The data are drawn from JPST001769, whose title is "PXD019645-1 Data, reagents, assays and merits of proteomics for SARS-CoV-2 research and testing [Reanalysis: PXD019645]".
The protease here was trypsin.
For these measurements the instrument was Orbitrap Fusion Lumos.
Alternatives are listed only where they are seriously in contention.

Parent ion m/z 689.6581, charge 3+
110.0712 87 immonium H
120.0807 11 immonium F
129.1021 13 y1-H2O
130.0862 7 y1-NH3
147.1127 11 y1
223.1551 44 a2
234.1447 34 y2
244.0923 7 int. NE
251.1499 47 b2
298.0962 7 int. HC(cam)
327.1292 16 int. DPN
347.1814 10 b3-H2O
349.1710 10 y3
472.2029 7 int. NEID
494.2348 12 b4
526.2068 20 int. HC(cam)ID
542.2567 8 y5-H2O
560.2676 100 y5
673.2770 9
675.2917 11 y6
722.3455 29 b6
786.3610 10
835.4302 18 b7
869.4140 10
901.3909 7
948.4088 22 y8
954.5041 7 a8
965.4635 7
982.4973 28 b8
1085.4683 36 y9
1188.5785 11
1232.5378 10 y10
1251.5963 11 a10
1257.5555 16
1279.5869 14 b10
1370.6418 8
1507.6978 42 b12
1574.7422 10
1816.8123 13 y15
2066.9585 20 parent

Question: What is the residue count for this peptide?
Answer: 17 residues long.

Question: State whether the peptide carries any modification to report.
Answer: Yes, the peptide is modified: carbamidomethylation on C10.

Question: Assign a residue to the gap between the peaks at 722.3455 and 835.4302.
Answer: The step is 113.0847; leucine or isoleucine (L/I) has residue mass 113.0841 and matches it.

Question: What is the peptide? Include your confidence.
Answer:
1. HLNEIDLFHC(cam)IDPNDSK 99%

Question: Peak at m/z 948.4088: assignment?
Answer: What appears at m/z 948.4088 is y8, namely the last 8 residues (CIDPNDSK), charge 1+.

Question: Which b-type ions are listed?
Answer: b2, b4, b6, b7, b8, b10 and b12.